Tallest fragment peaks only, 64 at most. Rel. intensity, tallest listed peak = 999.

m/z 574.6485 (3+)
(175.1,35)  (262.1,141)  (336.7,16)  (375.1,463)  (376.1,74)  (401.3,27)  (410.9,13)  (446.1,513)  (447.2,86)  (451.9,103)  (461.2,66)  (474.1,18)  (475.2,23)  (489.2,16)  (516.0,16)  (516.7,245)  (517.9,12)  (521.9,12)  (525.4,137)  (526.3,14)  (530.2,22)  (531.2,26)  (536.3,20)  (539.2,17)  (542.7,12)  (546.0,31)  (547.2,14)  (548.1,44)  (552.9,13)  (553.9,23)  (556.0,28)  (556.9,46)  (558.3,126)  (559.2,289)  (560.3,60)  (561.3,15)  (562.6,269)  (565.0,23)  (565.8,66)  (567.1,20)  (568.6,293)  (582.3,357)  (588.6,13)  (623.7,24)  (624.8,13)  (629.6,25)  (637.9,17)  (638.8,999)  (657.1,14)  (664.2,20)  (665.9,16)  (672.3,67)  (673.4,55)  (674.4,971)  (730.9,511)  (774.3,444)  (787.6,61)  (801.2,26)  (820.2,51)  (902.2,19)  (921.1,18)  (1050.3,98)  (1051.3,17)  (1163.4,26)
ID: (+229.16)-YYTYTELLAISR
Est. probability: 0.99
Alternatives: none close
Modified residues: a TMT 6/10/11-plex tag on the N-terminus
Formula: C78[13C]4H125N16[15N]O23
Calculated mass: 1720.9239 Da
Intensity explained: 82%
Backbone bonds with an ion: 8 of 11
Source protein: RIKEN cDNA 2410002F23 gene (2410002F23Rik, Q3TE80)
Residues whose order the peaks leave open: Y1-Y4
Fragment matches: 638.8 b8++, 674.4 b9++, 446.1 y4, 730.9 b10++, 375.1 y3, 774.3 b11++, 582.3 b7++, 568.6 p-H2O+++, 559.2 y5, 516.7 b6-H2O++, 262.1 y2, 525.4 b6++, 451.9 y8++, 1050.3 b6, 447.2 y4 M+1, 376.1 y3 M+1, 672.3 y6, 560.3 y5 M+1, 820.2 b4, 175.1 y1, 401.3 y7++, 801.2 y7, 1163.4 b7, 1051.3 b6 M+1

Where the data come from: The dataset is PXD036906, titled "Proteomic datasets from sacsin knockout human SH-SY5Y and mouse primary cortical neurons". Source species: Mus musculus. The proteins were cleaved with trypsin. For these spectra the fragmentation method was CID. The fragment scans are low resolution (about ±0.5 m/z).